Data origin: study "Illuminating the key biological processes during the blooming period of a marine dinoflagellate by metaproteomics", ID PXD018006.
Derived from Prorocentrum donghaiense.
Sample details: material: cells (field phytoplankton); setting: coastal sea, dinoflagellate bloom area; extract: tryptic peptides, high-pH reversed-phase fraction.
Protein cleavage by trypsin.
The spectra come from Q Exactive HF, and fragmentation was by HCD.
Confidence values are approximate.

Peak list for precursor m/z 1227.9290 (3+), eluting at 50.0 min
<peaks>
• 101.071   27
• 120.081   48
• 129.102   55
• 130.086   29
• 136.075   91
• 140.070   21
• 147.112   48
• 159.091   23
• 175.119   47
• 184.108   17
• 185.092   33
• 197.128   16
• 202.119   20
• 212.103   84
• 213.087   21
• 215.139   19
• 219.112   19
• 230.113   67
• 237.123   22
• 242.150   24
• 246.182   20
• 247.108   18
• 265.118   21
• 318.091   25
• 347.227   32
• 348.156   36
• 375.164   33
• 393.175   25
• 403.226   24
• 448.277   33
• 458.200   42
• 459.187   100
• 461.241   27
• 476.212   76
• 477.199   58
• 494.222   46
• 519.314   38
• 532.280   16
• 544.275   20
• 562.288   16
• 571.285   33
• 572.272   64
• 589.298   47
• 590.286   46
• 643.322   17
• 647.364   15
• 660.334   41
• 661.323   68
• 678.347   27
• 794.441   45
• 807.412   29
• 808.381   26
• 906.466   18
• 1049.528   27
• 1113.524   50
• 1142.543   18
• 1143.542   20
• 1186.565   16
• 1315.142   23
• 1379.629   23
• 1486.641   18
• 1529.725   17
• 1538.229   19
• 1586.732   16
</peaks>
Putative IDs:
1. QTYTIAFVEGSLSPNPITFKEEDGM[Oxidation]DFQATTVK isolated at M+1 (confidence 25%)
2. QTYTIAFVEGSLSPN[Deamidated]PITFKEEDGM[Oxidation]DFQATTVK (confidence 20%)
3. QTYTIAFVEGSLSPN[Deamidated]PLTFKEEDGM[Oxidation]DFQATTVK (confidence 20%)
Precursor neutral mass: 3680.765 Da (M+1 peak)
Assignments for the first candidate:
y1: 147.11
y2: 246.18
y3: 347.23
y4: 448.28
y5: 519.31
y6: 647.36
y7: 794.44
y10: 1113.52
y13: 1486.64
y20^2: 1142.54
b2: 230.11
b3: 393.18
b4: 494.22
b6: 678.35
y1-H2O: 129.10
y1-NH3: 130.09
y10-CH4SO: 1049.53
b2-H2O: 212.10
b2-NH3: 213.09
b3-H2O: 375.16
b4-H2O: 476.21
b4-NH3: 477.20
b5-H2O: 589.30
b5-NH3: 590.29
b6-H2O: 660.33
b6-NH3: 661.32
b7-H2O: 807.41
b7-NH3: 808.38
b8-H2O: 906.47
a1: 101.07
a2: 202.12
SP internal: 185.09
TI-H2O internal: 197.13
TI internal: 215.14
AF internal: 219.11
TY-CO internal: 237.12
TY-H2O internal: 247.11
TY internal: 265.12
immonium F: 120.08
immonium Y: 136.08